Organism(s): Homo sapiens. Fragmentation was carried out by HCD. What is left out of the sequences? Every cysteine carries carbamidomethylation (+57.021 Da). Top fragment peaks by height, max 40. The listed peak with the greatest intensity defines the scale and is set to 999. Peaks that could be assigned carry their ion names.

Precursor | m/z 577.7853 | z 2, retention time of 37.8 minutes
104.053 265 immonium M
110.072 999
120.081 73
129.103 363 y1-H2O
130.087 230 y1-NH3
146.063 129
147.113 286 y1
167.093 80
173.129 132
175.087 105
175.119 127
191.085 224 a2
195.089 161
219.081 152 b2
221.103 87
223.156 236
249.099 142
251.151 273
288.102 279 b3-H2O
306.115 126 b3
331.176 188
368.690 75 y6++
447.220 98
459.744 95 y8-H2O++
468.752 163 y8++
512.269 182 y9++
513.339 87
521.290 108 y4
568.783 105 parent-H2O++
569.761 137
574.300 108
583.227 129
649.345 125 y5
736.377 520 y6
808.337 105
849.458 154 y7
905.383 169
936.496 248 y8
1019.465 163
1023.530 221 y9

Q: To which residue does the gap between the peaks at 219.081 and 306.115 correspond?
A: Measured gap 87.034 versus residue mass 87.032: a match to serine (S).

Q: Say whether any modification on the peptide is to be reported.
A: Modifications to report: none.

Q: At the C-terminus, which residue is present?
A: Lysine (K)

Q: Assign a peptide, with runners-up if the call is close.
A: MSSLSQSMRK (high)

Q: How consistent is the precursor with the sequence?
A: The theoretical m/z is 577.7865, which gives an error of -2.0 ppm.